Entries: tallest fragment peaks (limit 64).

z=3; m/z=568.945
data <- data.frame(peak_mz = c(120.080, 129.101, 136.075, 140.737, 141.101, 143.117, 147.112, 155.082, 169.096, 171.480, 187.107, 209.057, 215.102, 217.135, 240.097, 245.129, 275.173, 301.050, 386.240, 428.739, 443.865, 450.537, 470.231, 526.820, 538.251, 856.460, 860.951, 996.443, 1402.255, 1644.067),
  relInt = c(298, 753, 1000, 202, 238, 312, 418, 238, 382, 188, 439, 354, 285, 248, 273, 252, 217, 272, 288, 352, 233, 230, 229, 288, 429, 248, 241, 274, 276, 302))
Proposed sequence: VDGIYDADPMKNPAAK
Estimated probability: 90%
Close rivals: none
Chemical formula: C74H117N19O25S; Explained intensity: 39%; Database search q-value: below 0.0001; From protein: Uridylate kinase (pyrH, A0A0K2GB29); Position in protein: 164-179; Residues whose order the peaks leave open: V1-D2, G3-D8, P9-N12, P13-A15
Assigned peaks: 129.101 [y1-18] | 136.075 [imm(Y)] | 147.112 [y1] | 187.107 [a2] | 215.102 [b2] | 386.240 [y4] | 428.739 [y8(2+)] | 856.460 [y8]

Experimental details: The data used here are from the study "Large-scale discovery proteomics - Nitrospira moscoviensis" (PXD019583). The sample material stems from Nitrospira moscoviensis. Recorded for this sample: run type: fraction series; strain: M-1; genome: NZ_CP011801.1; material: cells; medium: NOB mineral salts medium with nitrite; setting: membrane bioreactor, steady state; extract: soluble protein fraction, high pH reversed-phase fractionated; fraction: high pH fraction 8. Enzyme: trypsin. Acquisition was done on Q Exactive.